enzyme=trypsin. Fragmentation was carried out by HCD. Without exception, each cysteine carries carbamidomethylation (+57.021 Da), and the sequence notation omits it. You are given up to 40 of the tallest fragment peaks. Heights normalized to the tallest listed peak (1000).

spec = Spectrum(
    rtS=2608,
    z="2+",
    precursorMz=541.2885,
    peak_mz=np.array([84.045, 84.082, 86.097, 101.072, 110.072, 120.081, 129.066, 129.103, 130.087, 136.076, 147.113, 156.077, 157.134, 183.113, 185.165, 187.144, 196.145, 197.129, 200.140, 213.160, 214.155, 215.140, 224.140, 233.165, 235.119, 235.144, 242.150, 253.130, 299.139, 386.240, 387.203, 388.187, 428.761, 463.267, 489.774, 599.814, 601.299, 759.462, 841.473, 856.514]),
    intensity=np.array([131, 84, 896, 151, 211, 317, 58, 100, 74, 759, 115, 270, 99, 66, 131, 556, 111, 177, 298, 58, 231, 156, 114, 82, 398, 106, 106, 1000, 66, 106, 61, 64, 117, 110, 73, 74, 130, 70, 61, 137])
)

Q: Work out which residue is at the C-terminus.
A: The residue is histidine (H).

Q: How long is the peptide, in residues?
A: It has 9 residues.

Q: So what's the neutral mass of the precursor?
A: It is 1080.562 Da, since (m/z − 1.00728) × 2 gives that value.

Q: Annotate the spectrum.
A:
- immonium Q-NH3, 84.045
- immonium L/I, 86.097
- a1, 101.072
- immonium H, 110.072
- immonium Y, 136.076
- y1, 156.077
- a2, 214.155
- b2-H2O, 224.140
- y2-H2O, 235.119
- b2, 242.150
- y2, 253.130
- b3-H2O, 387.203
- b3-NH3, 388.187
- y4, 463.267
- b5-H2O, 601.299

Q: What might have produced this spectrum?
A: QLYVDPIPH, 99%

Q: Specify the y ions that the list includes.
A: y1, y2 and y4.

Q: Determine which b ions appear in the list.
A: b2.

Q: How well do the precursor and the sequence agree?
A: Error +1.9 ppm vs. calculated m/z 541.2875.

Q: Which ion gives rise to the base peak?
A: The ion observed at m/z 253.130 is y2. It represents the last 2 residues (PH), charge 1+.